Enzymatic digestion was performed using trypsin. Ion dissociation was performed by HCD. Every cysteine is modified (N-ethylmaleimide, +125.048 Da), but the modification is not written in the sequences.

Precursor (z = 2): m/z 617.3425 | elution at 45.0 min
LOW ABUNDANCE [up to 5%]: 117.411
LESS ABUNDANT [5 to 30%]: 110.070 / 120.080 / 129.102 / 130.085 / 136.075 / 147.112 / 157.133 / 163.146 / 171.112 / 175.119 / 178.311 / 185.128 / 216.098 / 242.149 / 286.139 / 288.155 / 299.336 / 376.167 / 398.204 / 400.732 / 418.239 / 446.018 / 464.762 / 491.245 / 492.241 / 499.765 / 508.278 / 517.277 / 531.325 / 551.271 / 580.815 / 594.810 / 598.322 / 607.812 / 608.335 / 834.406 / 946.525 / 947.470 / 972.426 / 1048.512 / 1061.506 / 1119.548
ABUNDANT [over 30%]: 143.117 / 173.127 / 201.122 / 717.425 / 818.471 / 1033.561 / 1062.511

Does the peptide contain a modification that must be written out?
No modifications to list.

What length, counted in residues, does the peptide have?
A total of 12 residues.

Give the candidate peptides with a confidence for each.
SLSQTVSLTAAR
Conf.: 99%

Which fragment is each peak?
y8+ at 818.47, y10+ at 1033.56, a2+ at 173.13, y7+ at 717.43, b2+ at 201.12, y9+ at 946.53, y10-H2O++ at 508.28, y5+ at 531.33, internal SQ at 216.10, y4+ at 418.24, precursor-H2O++ at 608.34, y9-H2O++ at 464.76, b4-H2O+ at 398.20, y1+ at 175.12, b6-H2O+ at 598.32, b3+ at 288.16, y8-H2O++ at 400.73